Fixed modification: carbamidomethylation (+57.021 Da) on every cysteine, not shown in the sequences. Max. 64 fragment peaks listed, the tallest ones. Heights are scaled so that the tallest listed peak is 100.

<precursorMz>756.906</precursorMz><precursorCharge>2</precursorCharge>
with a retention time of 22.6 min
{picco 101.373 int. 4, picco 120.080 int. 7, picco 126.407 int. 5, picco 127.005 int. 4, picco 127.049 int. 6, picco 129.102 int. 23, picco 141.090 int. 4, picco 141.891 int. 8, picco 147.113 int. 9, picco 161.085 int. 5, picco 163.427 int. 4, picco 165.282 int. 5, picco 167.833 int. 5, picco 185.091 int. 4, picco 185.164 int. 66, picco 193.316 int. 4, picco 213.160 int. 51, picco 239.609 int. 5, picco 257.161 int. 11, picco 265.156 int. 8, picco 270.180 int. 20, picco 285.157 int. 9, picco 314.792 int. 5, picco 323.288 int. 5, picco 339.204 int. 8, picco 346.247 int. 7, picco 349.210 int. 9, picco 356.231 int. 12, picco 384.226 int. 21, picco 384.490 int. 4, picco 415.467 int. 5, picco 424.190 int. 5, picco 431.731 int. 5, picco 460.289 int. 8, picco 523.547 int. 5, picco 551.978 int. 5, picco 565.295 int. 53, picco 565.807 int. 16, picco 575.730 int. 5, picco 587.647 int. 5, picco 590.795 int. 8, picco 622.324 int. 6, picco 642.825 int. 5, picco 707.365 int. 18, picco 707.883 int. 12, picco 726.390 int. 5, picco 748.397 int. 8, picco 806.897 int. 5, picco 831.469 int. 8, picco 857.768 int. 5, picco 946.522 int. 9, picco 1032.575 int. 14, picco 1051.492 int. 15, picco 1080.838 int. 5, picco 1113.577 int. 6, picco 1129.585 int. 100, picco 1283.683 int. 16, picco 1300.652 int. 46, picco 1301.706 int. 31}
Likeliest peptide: VLGNPSNEELNAKK
Est. probability: 99%
Modifications: none; Cleavages seen: 8 of 13; Source protein: Myosin light chain 1/3, skeletal muscle isoform (MYL1, P05976); Observed mass: 1511.797 Da; Residues the ladder does not order: P5-N7, E8-L10, A12-K13
Peak assignments:
1129.585  y10+
185.164  a2+
565.295  y10++
213.160  b2+
1300.652  y12+
129.102  y1-H2O+
384.226  b4+
270.180  b3+
707.365  y13++
356.231  a4+
285.157  LGN internal
147.113  y1+
460.289  y4+
748.397  precursor-NH3++
831.469  y7+
346.247  y3+
622.324  y11++
185.091  PS internal

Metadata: This one is from Homo sapiens. For digestion, trypsin was used. For these spectra the fragmentation method was HCD.